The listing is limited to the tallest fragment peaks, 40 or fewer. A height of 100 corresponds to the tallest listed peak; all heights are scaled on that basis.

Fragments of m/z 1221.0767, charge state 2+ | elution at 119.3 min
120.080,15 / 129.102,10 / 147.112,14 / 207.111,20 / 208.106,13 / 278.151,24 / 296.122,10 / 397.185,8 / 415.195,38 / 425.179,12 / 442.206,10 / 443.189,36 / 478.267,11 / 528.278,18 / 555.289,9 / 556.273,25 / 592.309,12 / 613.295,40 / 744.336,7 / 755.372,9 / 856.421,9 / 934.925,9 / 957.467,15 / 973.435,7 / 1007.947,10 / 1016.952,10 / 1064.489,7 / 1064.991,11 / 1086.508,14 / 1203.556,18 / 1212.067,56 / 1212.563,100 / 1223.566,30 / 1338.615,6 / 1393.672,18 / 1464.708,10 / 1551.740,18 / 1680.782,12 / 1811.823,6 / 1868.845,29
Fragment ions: [(147.112, "y1 +K"), (278.151, "y2 +M"), (478.267, "y4 +SI"), (592.309, "y5 +N"), (755.372, "y6 +Y"), (856.421, "y7 +T"), (957.467, "y8 +T"), (1086.508, "y9 +E"), (1223.566, "y10 +H"), (1393.672, "y12 +GI"), (1464.708, "y13 +A"), (1551.740, "y14 +S"), (1680.782, "y15 +E"), (1811.823, "y16 +M"), (1868.845, "y17 +G"), (934.925, "y17++"), (1064.991, "y19++ +FI"), (129.102, "y1-H2O"), (208.106, "b2-H2O"), (296.122, "b3-NH3"), (442.206, "b4-H2O"), (443.189, "b4-NH3"), (555.289, "b5-H2O"), (556.273, "b5-NH3"), (613.295, "b6-NH3"), (744.336, "b7-NH3"), (1338.615, "b13-NH3"), (973.435, "b18-H2O++"), (1016.952, "b19-H2O++"), (1212.067, "prec-H2O++"), (1212.563, "prec-NH3++"), (120.080, "immonium F")]
Candidates, best first: {"QPSFIGMESAGIHETTYNSIMK": "very strong"}
Mods: none
Molecular formula: C106H165N27O35S2
Theoretical neutral mass: 2440.1403 Da
Precursor mass error: -0.6 ppm
Explained intensity: 82%
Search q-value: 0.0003
Specificity: one end was not made by the enzyme
Residues whose order the peaks leave open: Q1-S3, F4-I5, G11-I12, S19-I20

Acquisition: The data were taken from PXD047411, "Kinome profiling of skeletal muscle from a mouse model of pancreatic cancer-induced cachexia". The sample derives from Mus musculus. Cleavage enzyme: trypsin. Fragmentation by HCD; spectra measured on Q Exactive HF.